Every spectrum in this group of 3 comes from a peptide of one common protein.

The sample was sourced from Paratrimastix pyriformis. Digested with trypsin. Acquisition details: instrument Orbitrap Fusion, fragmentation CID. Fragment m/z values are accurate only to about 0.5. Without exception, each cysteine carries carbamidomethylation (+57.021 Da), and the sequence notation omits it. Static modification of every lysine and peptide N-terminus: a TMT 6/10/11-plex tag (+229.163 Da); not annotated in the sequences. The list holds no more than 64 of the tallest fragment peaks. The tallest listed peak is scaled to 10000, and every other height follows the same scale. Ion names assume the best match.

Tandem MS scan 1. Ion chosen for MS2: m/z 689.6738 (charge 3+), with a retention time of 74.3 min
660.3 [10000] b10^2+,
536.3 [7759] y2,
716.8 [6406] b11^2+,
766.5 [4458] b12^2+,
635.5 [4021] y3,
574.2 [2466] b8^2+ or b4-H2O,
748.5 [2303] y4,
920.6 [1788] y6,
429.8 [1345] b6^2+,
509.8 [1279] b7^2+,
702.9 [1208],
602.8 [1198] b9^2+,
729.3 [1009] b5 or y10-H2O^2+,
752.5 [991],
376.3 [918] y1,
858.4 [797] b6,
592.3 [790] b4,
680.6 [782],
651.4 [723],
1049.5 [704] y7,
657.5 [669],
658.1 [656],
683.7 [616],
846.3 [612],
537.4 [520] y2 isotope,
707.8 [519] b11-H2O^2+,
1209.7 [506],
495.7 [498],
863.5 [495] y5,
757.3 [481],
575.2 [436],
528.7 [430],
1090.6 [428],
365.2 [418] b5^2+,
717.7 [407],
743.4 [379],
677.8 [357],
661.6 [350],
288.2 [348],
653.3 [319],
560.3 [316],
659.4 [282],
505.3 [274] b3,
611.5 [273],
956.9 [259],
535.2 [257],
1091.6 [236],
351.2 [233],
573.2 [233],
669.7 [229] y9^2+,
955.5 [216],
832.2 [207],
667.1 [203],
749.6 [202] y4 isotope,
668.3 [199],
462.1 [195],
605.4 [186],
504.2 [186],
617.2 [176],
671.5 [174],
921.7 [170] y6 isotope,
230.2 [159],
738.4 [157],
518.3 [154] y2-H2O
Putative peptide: GAFSHECEGDLVCK
Assignment confidence: secure, 99%

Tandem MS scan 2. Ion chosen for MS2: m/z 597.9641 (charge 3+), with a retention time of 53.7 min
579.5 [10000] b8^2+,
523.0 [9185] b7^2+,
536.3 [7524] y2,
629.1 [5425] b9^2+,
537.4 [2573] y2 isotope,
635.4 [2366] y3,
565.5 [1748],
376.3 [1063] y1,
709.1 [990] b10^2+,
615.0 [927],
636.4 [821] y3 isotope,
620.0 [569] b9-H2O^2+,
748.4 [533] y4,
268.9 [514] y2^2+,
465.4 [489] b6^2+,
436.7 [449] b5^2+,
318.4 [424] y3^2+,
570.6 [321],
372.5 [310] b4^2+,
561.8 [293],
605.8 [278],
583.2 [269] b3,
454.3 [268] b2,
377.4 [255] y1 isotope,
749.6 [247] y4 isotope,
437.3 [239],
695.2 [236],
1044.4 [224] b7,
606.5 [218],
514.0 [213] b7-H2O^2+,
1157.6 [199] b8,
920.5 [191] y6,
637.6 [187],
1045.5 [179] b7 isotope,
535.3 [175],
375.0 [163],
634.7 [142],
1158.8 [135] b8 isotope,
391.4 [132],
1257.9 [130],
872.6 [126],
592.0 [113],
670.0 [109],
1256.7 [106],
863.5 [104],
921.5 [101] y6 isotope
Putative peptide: SHECEGDLVCK
Assignment confidence: secure, 99%

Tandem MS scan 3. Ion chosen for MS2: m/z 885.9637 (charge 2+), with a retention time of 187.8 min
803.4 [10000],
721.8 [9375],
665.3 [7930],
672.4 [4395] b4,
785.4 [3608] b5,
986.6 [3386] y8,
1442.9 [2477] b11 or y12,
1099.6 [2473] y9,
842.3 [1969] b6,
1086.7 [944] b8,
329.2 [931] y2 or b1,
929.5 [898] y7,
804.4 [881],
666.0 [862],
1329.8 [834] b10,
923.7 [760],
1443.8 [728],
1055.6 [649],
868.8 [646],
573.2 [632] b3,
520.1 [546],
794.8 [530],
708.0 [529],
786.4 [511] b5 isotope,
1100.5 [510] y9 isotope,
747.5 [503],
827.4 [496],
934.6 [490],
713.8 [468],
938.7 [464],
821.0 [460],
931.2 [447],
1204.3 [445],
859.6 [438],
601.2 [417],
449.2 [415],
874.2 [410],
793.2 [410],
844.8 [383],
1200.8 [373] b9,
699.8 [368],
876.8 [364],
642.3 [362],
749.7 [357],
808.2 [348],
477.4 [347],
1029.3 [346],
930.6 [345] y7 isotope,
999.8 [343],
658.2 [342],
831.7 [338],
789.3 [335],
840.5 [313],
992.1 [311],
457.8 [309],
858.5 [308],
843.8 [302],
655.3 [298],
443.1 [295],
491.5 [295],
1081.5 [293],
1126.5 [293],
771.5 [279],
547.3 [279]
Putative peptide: VDEVLGPFNELYF
Assignment confidence: probable, 95%

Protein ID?
H/ACA ribonucleoprotein complex subunit (PAPYR_1175, A0ABQ8USB6).

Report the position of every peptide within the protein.
GAFSHECEGDLVCK (47-60), SHECEGDLVCK (50-60), VDEVLGPFNELYF (84-96).

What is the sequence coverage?
The coverage comes to 27 of 199 residues, or 14%.